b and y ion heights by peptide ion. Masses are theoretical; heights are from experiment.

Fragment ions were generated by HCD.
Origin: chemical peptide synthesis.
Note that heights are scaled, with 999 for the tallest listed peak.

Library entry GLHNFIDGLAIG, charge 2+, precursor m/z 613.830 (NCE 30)
[171.113,30] b(2)
[189.123,400] y(2)
[260.160,50] y(3)
[308.172,30] b(3)
[422.215,60] b(4)
[427.711,100] b(8)^2
[484.253,160] b(9)^2
[519.772,60] b(10)^2
[569.283,90] b(5)
[576.314,40] b(11)^2
[585.319,80] y(11)^2
[682.367,100] b(6)
[797.394,120] b(7)
[854.416,360] b(8)
[967.500,420] b(9)
[1038.537,999] b(10)